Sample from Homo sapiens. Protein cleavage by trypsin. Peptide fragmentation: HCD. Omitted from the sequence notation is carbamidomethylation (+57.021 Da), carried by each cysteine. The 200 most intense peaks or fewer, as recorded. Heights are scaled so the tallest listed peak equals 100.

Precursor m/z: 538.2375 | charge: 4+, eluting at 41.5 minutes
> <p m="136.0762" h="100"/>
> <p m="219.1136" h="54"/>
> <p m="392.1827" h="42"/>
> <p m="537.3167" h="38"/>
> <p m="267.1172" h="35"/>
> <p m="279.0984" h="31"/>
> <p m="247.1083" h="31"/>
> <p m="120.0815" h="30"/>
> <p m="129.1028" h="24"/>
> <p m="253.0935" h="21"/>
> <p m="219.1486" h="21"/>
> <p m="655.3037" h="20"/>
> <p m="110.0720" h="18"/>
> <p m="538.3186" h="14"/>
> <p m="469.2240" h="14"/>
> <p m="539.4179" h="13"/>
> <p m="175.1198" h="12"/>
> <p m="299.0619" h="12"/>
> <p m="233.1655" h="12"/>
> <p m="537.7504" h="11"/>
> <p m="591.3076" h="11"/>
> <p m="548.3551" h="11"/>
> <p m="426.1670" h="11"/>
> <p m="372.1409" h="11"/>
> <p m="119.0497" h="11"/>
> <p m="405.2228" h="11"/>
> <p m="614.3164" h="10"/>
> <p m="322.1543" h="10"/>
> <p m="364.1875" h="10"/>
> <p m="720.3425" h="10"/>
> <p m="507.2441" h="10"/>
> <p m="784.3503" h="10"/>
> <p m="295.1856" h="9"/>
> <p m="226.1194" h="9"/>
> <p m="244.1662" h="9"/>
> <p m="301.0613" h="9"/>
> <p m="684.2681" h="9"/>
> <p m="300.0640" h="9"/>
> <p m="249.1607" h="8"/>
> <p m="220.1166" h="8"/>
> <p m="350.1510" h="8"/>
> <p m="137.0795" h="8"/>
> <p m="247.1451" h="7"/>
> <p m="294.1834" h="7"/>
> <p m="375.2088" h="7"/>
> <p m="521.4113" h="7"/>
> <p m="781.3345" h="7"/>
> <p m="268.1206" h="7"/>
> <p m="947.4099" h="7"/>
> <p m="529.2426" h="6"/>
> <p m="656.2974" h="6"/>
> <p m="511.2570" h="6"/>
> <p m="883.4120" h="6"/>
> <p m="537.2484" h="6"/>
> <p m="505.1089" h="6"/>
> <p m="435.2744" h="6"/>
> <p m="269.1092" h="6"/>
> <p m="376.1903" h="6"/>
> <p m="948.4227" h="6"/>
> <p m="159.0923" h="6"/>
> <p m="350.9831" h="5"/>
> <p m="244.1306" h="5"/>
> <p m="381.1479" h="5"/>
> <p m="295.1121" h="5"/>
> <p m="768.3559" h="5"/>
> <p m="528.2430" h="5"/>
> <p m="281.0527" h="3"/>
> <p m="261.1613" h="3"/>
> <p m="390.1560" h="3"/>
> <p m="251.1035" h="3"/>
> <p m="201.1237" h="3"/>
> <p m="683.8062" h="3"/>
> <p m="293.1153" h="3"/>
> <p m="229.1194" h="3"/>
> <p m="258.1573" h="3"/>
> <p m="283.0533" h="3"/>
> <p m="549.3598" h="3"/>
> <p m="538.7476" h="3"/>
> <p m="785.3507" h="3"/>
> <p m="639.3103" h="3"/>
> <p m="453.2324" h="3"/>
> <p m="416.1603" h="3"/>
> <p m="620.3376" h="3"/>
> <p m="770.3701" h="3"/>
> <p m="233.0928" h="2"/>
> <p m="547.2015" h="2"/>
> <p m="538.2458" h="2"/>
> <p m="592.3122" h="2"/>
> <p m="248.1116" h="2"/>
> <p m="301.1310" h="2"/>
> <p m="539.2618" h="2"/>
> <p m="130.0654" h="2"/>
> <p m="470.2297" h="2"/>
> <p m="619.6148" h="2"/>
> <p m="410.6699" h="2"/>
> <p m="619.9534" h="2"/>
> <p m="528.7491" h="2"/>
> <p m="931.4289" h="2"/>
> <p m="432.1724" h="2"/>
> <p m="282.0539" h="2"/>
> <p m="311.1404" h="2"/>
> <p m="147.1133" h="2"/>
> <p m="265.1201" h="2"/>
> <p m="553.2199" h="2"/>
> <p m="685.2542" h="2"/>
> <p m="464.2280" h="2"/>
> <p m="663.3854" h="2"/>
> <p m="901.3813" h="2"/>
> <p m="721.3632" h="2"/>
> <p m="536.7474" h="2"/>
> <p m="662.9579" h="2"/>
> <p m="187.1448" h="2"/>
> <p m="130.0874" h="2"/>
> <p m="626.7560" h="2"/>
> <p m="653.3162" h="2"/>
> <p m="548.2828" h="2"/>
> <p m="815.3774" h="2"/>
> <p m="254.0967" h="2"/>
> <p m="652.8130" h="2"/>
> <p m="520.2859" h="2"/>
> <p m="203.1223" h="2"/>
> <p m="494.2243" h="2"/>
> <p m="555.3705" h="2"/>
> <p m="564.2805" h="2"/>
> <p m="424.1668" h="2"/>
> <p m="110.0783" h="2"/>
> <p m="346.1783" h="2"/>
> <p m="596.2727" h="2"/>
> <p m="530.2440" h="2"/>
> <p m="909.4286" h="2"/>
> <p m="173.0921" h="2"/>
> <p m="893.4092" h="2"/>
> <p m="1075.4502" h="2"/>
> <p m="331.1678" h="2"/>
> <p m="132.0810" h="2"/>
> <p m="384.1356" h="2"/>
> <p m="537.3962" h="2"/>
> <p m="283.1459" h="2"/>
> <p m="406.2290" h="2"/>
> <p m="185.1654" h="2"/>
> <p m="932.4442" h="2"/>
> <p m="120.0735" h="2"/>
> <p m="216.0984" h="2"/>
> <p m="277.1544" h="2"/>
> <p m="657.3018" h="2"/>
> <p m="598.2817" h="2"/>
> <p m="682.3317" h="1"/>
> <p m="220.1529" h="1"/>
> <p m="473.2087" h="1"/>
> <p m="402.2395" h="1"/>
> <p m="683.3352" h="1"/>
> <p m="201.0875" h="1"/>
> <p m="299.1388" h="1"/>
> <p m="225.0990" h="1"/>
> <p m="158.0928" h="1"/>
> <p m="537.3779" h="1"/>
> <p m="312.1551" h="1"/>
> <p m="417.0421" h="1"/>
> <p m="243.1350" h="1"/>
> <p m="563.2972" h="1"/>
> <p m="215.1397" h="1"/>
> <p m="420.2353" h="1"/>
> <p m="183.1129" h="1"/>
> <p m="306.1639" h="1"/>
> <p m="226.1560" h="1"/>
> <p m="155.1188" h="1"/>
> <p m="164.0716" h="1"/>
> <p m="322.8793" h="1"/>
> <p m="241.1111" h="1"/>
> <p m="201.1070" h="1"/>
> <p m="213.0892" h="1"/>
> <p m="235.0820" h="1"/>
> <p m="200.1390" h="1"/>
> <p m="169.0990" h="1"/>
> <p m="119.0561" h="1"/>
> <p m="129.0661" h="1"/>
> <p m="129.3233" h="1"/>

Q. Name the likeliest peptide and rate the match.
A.
1. YMHDHYLDKYEWFM[Oxidation]R, probability 99%

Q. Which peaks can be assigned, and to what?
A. immonium Y at 136.08, YLD internal at 392.18, a2 at 267.12, immonium F at 120.08, y4 at 655.30, immonium H at 110.07, y3 at 469.22, y1 at 175.12, y4-64 at 591.31, y3-64 at 405.22, y2 at 322.15, y5 at 784.35, b5 at 684.27, immonium Y+i at 137.08, a2+i at 268.12, y6 at 947.41, y7-18^2 at 529.24, y6-64 at 883.41, immonium W at 159.09, b2 at 295.11, HDH internal at 390.16, b10^2 at 683.81, y2-64 at 258.16, y5+i at 785.35, DHY internal at 416.16, b4 at 547.20, y4-64+i at 592.31, y3+i at 470.23, b3 at 432.17, HDHY internal at 553.22, y14^3 at 662.96, b6^2 at 424.17, b8 at 1075.45, MHD internal at 384.14, y3-64+i at 406.23, y1-17 at 158.09

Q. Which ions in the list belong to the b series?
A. b2, b3, b4, b5, b6, b8 and b10.

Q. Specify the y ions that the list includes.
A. y1, y2, y3, y4, y5, y6 and y14.